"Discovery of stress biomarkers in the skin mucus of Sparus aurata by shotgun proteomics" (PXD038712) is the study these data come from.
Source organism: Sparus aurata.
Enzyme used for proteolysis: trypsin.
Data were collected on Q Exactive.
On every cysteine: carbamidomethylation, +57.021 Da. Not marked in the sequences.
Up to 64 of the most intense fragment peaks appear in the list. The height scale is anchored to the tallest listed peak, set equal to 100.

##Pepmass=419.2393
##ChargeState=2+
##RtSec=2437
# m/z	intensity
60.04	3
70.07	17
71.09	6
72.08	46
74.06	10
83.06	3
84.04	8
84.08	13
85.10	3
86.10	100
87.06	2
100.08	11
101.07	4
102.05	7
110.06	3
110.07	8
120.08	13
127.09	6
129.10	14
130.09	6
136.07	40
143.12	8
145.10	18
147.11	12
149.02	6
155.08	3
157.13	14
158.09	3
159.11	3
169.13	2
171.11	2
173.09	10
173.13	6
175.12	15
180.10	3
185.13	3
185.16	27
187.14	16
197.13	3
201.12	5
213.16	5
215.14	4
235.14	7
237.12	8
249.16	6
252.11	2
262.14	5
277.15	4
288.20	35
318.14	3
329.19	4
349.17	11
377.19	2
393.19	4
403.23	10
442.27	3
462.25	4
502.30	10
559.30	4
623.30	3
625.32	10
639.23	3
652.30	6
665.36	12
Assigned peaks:
mz,ion
147.11,y1 +K
262.14,y2 +D
349.17,y3 +S
462.25,y4 +L
625.32,y5 +Y
213.16,b2 +VI
129.10,y1-H2O
130.09,y1-NH3
185.16,a2
173.13,int LS-CO
201.12,int LS
249.16,int IY-CO
277.15,int IY
60.04,Imm-S
72.08,Imm-V
84.08,Imm-K-NH3
86.10,Imm-L/I
136.07,Imm-Y
Proposed sequence: VIYLSDK, confident
PTMs: none
Calculated mass: 836.4644 Da
Mass error: -0.4 ppm
Backbone bonds with an ion: 5 of 6
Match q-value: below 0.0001
Measured neutral mass: 836.464 Da